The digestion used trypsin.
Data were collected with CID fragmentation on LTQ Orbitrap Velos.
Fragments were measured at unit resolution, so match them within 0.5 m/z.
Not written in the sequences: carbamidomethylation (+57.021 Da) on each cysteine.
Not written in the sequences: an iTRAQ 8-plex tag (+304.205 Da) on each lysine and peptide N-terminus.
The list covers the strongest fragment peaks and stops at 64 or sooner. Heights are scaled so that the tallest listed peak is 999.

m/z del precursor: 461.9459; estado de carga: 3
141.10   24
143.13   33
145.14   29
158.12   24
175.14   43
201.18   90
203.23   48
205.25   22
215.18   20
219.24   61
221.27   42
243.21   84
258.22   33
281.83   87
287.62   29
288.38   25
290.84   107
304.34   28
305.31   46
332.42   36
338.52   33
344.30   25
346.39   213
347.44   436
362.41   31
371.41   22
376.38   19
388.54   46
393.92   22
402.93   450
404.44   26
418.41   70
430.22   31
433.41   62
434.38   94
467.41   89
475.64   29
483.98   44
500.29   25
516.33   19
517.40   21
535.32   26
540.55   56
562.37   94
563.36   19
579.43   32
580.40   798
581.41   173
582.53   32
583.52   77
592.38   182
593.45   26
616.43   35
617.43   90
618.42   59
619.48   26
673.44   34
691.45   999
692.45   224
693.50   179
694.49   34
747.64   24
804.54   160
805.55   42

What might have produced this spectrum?
- ETGVIEK 95%

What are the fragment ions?
b4: 691.45
y2: 580.40
b5(2+): 402.93
y3(2+): 347.44
b4+i: 692.45
b4(2+): 346.39
b3: 592.38
y3: 693.50
y2+i: 581.41
b5: 804.54
y2(2+): 290.84
b1 or y1-NH3: 434.38
y2-H2O: 562.37
b6(2+): 467.41
b5+i: 805.55
b4-H2O: 673.44
y3+i: 694.49
b2: 535.32
b3+i: 593.45